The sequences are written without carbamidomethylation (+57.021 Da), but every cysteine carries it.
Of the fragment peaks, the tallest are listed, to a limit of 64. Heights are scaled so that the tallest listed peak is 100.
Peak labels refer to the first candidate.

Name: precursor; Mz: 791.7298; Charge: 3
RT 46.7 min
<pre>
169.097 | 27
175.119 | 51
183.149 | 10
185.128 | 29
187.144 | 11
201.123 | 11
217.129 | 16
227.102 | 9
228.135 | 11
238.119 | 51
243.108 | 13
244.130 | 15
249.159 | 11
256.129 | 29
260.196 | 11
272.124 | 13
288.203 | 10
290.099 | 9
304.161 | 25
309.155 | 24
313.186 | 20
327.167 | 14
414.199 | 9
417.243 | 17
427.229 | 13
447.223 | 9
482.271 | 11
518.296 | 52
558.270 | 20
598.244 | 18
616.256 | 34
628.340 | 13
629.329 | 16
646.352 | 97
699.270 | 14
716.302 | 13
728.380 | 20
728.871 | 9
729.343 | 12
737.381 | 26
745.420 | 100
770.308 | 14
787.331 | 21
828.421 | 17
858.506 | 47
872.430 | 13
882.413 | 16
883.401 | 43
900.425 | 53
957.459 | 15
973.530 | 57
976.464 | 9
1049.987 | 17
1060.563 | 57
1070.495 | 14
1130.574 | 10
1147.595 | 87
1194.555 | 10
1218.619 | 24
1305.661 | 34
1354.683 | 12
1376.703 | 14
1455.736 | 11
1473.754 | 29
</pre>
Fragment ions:
mz,ion
175.119,y1
304.161,y2
417.243,y3
518.296,y4
646.352,y5
745.420,y6
858.506,y7
973.530,y8
1060.563,y9
1147.595,y10
1305.661,y12
1376.703,y13
1473.754,y14
737.381,y14^2
185.128,b2
313.186,b3
427.229,b4
558.270,b5
900.425,b9
628.340,y5-18
629.329,y5-17
1130.574,y10-17
1455.736,y14-18
728.871,y14-17^2
770.308,b8-17
882.413,b9-18
883.401,b9-17
872.430,a9
169.097,int PA
228.135,int VQ
238.119,int PAS-18
243.108,int QN
256.129,int PAS
290.099,int SSD
327.167,int PASA
414.199,int PASAS
Best hit: AIQNMGDGLPASASSDLVQTIER
Confidence in the match: 99%
Could also be: none
PTMs: none
Molecular formula: C98H165N29O37S
Calculated monoisotopic mass: 2372.1642 Da
Share of listed intensity explained: 73%
Bond coverage: 17 of 22
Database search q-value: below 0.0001
Order not fixed by the main ion series: A1-I2, G6-L9, S12-A13

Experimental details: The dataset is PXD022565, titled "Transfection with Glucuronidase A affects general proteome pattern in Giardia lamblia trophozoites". Sample organism: Giardia duodenalis assemblage B. The study tests how stable transfection with a plasmid expressing a foreign gene (E. coli glucuronidase A, GusA, with a puromycin resistance marker) changes the whole proteome of Giardia lamblia WBC6 trophozoites. Untransfected and GusA-transfected trophozoites were compared by label-free shotgun proteomics with three biological replicates each and three repeat injections. Enzyme: trypsin. Fragmentation: HCD; instrument: Q Exactive HF.